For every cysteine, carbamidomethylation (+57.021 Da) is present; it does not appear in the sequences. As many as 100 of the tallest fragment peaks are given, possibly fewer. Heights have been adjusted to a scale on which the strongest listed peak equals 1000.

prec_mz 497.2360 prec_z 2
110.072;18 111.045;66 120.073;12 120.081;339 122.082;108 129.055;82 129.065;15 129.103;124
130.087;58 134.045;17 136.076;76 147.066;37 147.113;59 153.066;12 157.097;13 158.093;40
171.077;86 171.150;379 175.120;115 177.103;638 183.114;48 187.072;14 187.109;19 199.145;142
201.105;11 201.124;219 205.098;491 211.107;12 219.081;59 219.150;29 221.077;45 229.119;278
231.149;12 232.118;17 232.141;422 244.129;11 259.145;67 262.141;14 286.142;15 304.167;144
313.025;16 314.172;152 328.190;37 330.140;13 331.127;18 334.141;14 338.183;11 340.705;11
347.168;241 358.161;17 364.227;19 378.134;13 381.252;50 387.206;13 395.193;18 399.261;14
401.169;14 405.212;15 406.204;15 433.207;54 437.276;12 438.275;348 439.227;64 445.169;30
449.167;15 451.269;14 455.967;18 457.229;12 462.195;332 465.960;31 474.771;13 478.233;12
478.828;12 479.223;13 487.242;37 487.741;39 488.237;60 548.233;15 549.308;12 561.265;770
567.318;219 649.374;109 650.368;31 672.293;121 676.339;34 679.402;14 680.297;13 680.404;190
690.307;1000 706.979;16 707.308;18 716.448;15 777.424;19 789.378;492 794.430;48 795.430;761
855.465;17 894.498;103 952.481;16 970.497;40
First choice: GFVQ(+0.98)VDDGR (very high)
Modified residues: deamidation on Q4
Mass error: +1.1 ppm
Cleavages seen: 7 of 8
Observed mass: 992.457 Da
Residues whose order the peaks leave open: G1-F2
Peaks accounted for: 175.120: y1 +R, 232.141: y2 +G, 347.168: y3 +D, 462.195: y4 +D, 561.265: y5 +V, 690.307: y6 +Q(+0.98), 789.378: y7 +V, 395.193: y7 2+, 205.098: b2 +GF, 304.167: b3 +V, 433.207: b4 +Q(+0.98), 158.093: y1-NH3, 330.140: y3-NH3, 445.169: y4-NH3, 672.293: y6-H2O, 177.103: a2, 405.212: a4, 488.237: precursor-H2O 2+, 201.124: int(VQ(+0.98)-CO), 229.119: int(VQ(+0.98)), 328.190: int(VQ(+0.98)V), 120.081: imm(F)

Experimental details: Sample from Homo sapiens. For digestion, trypsin was used. MS2 fragmentation method: HCD.